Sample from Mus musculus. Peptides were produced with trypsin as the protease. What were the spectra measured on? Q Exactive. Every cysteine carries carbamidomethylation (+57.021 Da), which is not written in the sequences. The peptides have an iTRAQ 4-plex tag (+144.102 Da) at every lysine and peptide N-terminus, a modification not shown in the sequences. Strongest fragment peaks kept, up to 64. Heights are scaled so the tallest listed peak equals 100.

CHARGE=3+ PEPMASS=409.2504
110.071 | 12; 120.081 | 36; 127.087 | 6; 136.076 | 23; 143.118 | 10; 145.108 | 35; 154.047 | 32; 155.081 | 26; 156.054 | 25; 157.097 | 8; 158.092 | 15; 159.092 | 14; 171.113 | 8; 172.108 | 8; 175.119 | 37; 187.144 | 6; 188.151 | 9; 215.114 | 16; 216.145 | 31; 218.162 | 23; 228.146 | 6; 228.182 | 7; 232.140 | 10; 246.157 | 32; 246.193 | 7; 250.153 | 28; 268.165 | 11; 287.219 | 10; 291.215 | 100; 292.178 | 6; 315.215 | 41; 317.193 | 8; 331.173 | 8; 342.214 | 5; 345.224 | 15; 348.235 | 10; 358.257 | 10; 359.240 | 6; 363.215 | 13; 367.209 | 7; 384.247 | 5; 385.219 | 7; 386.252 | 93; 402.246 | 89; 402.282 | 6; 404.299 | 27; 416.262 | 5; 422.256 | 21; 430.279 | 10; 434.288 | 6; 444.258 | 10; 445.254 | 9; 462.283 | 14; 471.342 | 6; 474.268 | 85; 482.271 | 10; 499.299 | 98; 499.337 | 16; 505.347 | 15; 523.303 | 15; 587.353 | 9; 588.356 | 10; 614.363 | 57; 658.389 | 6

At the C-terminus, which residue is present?
Arginine (R)

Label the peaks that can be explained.
175.119 [y_1], 232.140 [y_2], 345.224 [y_3], 402.246 [y_4], 499.299 [y_5], 250.153 [y_5²⁺], 216.145 [b_1], 315.215 [b_2], 386.252 [b_3], 499.337 [b_4], 614.363 [b_5], 158.092 [y_1-NH3], 215.114 [y_2-NH3], 385.219 [y_4-NH3], 482.271 [y_5-NH3], 188.151 [a_1], 287.219 [a_2], 358.257 [a_3], 471.342 [a_4], 127.087 [internal PG-CO], 143.118 [internal VA-CO], 155.081 [internal PG], 171.113 [internal VA], 268.165 [internal LPG], 145.108 [intact tag]

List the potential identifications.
{"AVAIDLPGLGR": "almost certain, 99%"}

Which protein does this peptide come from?
Putative protein-lysine deacylase ABHD14B (Abhd14b, Q8VCR7), residues 64 to 74.

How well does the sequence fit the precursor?
theoretical_mz=409.2510; error=-1.5 ppm.

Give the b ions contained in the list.
b1, b2, b3, b4 and b5.

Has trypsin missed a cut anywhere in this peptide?
None.